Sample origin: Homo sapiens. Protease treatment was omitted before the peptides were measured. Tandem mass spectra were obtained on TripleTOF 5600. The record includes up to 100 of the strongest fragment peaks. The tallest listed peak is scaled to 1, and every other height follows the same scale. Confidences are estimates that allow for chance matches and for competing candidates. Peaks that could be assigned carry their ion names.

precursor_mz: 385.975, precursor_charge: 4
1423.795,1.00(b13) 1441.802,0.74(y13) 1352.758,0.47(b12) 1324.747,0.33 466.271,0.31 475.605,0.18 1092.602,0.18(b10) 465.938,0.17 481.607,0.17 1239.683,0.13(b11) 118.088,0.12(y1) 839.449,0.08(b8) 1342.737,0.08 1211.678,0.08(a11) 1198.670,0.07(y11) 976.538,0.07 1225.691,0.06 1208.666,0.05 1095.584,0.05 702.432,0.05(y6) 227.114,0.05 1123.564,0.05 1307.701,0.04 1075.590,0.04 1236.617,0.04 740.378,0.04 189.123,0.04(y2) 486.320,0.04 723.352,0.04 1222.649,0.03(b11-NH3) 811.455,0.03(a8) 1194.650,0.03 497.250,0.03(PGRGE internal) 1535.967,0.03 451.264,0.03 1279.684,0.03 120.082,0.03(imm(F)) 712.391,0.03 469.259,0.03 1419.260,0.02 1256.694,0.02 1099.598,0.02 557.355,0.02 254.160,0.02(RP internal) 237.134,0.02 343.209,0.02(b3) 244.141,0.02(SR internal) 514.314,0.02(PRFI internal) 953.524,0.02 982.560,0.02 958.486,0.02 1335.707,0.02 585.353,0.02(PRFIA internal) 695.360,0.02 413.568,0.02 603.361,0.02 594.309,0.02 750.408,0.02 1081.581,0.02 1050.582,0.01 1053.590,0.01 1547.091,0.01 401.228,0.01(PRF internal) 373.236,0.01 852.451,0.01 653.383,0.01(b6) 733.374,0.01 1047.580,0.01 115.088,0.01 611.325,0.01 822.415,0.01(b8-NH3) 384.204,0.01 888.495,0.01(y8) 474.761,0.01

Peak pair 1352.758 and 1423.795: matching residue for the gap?
The gap comes to 71.037. The residue that fits is alanine (A), residue mass 71.037.

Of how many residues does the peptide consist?
Length: 14 residues.

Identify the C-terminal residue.
Valine, symbol V.

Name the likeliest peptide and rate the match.
VSRPGRGEPRFIAV
Posterior probability: 99%